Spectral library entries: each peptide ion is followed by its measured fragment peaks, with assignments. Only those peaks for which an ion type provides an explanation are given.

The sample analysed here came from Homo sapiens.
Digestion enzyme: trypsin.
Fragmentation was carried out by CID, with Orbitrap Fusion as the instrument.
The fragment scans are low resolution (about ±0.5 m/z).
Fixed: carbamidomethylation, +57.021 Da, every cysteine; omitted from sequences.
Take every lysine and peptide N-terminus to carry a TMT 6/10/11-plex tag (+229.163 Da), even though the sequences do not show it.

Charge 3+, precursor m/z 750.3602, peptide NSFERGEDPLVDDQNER
583.2; 100 "b8++"
1085.3; 25 "y9"
852.6; 9 "b13++"
661.3; 5 "y5"
560.4; 5 "b3-H2O"
662.4; 3 "y5 isotope"
707.4; 2 "b4"
578.3; 2 "b3"
Probability correct: 98%

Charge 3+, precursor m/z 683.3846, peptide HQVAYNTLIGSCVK
635.7; 100 "b9++ or y3"
570.2; 57 "b8-H2O++"
579.2; 56 "b8++"
837.4; 50 "b13++"
513.6; 40 "b7-H2O++"
376.3; 39 "y1"
522.6; 35 "b7++"
475.5; 30 "y2"
648.5; 22 "b4-NH3"
722.3; 16 "y4"
707.8; 14 "b11++"
576.4; 11 "b3-H2O"
447.1; 11 "y6++"
698.7; 11 "b11-H2O++"
472.0; 8 "b6++"
377.4; 8 "y1 isotope"
359.3; 7 "y1-NH3"
476.5; 6 "y2 isotope"
Probability correct: 99%